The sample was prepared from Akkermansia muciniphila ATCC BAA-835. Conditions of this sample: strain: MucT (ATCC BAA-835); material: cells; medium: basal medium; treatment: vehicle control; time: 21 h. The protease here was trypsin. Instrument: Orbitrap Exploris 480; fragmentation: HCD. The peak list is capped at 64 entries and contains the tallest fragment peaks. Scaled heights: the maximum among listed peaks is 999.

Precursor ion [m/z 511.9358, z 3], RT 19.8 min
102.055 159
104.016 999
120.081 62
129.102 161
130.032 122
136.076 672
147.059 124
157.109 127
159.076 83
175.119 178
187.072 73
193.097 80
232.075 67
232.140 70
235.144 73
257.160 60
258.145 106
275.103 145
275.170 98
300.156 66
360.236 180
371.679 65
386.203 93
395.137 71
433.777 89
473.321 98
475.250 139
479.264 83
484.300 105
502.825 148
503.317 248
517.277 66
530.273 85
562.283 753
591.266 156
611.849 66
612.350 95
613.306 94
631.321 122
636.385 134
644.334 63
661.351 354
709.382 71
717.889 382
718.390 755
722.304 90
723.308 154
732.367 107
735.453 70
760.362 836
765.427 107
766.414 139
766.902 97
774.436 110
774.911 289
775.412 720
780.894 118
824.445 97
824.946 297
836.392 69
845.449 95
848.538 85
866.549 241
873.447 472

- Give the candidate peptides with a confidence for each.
  - FRPETELVSAEQK, probability 99%

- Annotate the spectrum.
  102.055 = E immonium; 120.081 = F immonium; 129.102 = y1-H2O+; 257.160 = y2-H2O+; 258.145 = y2-NH3+; 275.170 = y2+; 371.679 = b6-H2O++; 386.203 = y3-H2O+; 475.250 = y4+; 530.273 = b4+; 562.283 = y5+; 613.306 = b5-H2O+; 631.321 = b5+; 661.351 = y6+; 732.367 = a6+; 760.362 = b6+; 774.436 = y7+; 845.449 = a7+; 873.447 = b7+

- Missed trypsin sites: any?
  None present.

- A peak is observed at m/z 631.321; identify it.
  The peak at m/z 631.321 comes from b5+, that is, the first 5 residues (FRPET), charge 1+.

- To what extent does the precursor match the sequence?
  m/z calculated: 511.9351. Resulting error: +1.4 ppm.

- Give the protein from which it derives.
  Efflux transporter, RND family, MFP subunit (Amuc_0102, B2ULQ3), residues 336 to 348.